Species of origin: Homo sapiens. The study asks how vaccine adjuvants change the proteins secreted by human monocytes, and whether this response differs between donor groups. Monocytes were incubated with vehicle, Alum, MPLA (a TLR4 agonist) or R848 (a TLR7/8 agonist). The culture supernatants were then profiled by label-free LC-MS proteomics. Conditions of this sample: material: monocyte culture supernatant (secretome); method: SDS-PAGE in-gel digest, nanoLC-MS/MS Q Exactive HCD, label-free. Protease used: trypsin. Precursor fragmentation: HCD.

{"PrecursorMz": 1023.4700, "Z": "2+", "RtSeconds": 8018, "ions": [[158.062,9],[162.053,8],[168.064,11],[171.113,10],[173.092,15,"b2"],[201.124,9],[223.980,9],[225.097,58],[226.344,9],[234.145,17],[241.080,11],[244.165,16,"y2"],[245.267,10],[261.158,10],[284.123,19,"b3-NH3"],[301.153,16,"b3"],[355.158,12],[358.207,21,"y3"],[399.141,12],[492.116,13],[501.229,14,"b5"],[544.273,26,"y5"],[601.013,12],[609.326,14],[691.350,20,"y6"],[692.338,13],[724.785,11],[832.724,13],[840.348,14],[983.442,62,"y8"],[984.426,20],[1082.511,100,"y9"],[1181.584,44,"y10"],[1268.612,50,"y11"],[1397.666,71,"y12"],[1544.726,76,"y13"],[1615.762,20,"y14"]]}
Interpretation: TAQEAFESVVEYFGENPK as its M+1 isotope
Assignment confidence: medium, 80%
Runners-up: TAQ[+0.9840]EAFESVVEYFGENPK (very low, 10%)
A deamidated peptide is hard to tell from a heavier isotope of the unmodified one.
Organism: Homo sapiens